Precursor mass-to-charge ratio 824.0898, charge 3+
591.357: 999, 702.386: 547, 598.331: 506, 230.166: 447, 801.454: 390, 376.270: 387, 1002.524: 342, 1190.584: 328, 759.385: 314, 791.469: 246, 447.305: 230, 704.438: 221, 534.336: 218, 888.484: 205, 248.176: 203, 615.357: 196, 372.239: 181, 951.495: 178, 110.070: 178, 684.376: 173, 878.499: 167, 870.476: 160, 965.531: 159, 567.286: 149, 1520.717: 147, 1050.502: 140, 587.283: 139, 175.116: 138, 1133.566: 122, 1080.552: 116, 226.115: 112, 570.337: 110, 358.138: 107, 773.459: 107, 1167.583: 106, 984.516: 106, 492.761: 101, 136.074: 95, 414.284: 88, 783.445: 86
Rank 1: [+229.1629]-ALSNSVSNMGLSDSSSLGSAK[+229.1629]
Match confidence: near certain, 99%
Elemental formula: C96[13C]8H178N26[15N]2O38S
Calculated mass: 2469.2787 Da
Precursor mass error: -12.6 ppm
Intensity explained: 74%
Taxon: Mus musculus
Peaks accounted for: tag ion 230.166; y1 376.270; b2 414.284; y2 447.305; y3 534.336; y4 591.357; b4-NH3 598.331; b4 615.357; b5-H2O 684.376; b5 702.386; y5 704.438; y6-H2O 773.459; b6-H2O 783.445; y6 791.469; b6 801.454; b7-H2O 870.476; y7 878.499; b7 888.484; y8 965.531; b8-H2O 984.516; b8 1002.524; y9 1080.552; b9 1133.566; y10 1167.583; b10 1190.584

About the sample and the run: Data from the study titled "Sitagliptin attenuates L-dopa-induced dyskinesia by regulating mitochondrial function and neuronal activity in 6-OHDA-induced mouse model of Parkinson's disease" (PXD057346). The sample was sourced from Mus musculus. Experimental condition: run type: fraction series; material: striatum; mixed conditions: vehicle + L-dopa and sitagliptin + L-dopa; fraction: fraction 07. Digestion protease: trypsin. Recorded with HCD fragmentation (instrument: Orbitrap Exploris 240).